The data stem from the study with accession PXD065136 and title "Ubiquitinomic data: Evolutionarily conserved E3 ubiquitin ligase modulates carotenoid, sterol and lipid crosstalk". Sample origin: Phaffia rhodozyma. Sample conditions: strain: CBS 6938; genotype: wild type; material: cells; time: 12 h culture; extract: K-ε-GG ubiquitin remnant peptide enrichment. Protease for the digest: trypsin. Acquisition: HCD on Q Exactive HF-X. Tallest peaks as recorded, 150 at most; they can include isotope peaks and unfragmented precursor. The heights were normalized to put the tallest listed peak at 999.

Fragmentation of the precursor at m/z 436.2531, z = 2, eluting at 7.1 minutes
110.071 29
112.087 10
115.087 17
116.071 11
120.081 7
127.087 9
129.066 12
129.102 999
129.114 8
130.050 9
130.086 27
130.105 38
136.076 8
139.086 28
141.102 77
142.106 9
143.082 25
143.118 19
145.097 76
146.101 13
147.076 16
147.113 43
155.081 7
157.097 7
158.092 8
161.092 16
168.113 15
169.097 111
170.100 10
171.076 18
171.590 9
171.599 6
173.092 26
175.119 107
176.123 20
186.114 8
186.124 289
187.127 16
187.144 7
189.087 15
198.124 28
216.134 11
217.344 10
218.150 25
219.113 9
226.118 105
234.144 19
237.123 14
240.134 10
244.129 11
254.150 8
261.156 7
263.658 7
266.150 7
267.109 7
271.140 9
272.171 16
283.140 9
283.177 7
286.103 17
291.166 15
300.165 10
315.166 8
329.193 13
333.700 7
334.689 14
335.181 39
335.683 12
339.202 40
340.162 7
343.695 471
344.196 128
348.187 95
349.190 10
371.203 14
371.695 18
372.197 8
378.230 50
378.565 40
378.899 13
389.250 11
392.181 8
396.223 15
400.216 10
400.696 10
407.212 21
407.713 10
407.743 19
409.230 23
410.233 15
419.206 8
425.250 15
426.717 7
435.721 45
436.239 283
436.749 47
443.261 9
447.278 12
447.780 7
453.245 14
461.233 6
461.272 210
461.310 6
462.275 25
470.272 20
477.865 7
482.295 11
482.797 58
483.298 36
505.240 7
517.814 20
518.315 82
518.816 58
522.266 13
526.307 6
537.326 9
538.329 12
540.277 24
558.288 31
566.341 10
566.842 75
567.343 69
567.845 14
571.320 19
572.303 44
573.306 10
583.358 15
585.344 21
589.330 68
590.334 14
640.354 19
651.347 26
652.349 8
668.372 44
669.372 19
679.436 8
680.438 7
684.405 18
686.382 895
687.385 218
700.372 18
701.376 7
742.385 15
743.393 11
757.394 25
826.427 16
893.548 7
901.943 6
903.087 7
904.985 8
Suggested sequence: GKPQLGGSK
Certainty: 0.99
Alternative assignments: nothing close
Modifications: none; Molecular formula: C37H66N12O12; Monoisotopic mass: 870.4923 Da; Intensity explained: 64%; Cleavages seen: 8 of 8; Measured neutral mass: 870.492 Da; Stretches of unproven order: none
Fragment ions: 129.102 = y1-H2O; 130.086 = y1-NH3; 147.113 = y1; 168.113 = b2-H2O; 169.097 = b2-NH3; 170.100 = b2-NH3+i; 186.124 = b2; 187.127 = b2+i; 198.124 = internal PQ-CO; 216.134 = y2-H2O; 226.118 = internal PQ; 234.144 = y2; 254.150 = b5-NH3²⁺; 266.150 = b3-NH3; 283.177 = b3; 291.166 = y3; 315.166 = internal LGGS; 334.689 = y7-H2O²⁺; 335.181 = y7-NH3²⁺; 335.683 = y7-NH3²⁺+i; 339.202 = internal PQL; 343.695 = y7²⁺; 344.196 = y7²⁺+i; 348.187 = y4; 349.190 = y4+i; 396.223 = internal PQLG; 407.743 = y8²⁺; 443.261 = y5-H2O; 453.245 = internal PQLGG; 461.272 = y5; 462.275 = y5+i; 540.277 = internal PQLGGS; 571.320 = y6-H2O; 572.303 = y6-NH3; 573.306 = y6-NH3+i; 589.330 = y6; 590.334 = y6+i; 668.372 = y7-H2O; 669.372 = y7-H2O+i; 686.382 = y7; 687.385 = y7+i